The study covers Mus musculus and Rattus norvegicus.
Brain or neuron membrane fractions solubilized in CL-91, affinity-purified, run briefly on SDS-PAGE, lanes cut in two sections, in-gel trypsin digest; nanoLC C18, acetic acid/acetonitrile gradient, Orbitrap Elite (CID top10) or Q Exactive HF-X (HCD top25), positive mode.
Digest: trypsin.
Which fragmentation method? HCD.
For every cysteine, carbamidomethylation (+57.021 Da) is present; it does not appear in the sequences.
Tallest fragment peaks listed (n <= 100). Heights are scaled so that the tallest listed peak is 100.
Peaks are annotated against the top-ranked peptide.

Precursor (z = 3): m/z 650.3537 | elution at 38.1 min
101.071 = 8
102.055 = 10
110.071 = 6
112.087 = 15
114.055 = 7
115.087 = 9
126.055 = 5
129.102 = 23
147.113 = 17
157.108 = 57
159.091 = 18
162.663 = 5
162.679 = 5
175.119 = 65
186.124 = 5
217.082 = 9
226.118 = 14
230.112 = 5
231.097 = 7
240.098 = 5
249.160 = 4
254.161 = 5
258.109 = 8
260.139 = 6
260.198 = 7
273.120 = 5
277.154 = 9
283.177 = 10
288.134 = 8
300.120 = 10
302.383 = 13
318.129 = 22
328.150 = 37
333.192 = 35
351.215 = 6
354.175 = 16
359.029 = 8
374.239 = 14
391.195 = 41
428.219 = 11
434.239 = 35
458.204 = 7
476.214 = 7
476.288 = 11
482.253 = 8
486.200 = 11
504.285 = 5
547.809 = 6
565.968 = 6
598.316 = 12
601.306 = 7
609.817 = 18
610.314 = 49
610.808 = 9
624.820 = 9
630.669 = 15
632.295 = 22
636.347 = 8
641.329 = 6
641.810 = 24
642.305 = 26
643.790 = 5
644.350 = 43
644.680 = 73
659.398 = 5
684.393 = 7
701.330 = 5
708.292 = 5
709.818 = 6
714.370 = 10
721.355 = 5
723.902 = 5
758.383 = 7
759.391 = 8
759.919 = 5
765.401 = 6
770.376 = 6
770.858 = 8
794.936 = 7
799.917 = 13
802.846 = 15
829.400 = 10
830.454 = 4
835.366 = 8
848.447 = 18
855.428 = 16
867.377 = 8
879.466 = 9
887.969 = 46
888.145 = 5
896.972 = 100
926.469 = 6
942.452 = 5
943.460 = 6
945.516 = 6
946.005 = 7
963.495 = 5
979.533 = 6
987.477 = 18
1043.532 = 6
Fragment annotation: y1+ = 175.119 | y8+ = 758.383 | y9+ = 855.428 | y9++ = 428.219 | y10+ = 926.469 | y13++ = 624.820 | y16++ = 799.917 | y17++ = 848.447 | y17+++ = 565.968 | y18++ = 896.972 | y18+++ = 598.316 | b2+ = 254.161 | b3+ = 351.215 | b10++ = 547.809 | b14++ = 723.902 | b16++ = 794.936 | b17++ = 830.454 | b18++ = 887.969 | y1-H2O+ = 157.108 | y2-NH3+ = 273.120 | b6-NH3+ = 684.393 | b12-NH3++ = 636.347 | b18-NH3++ = 879.466 | p-H2O+++ = 644.350 | p-NH3+++ = 644.680 | SAA internal = 230.112 | AAD internal = 258.109 | imm(Q) = 101.071 | imm(R-NH3) = 112.087
Top candidate: RPPPPRPPQAPPSAAAADR - secure, 99%
Chemical formula: C85H137N29O24 | Calculated mass: 1948.0391 Da | Precursor mass error: +0.1 ppm | Matched intensity: 41% | Cleavages seen: 11 of 18 | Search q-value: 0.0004 | Stretches of unproven order: P4-R6, P7-Q9, P12-A14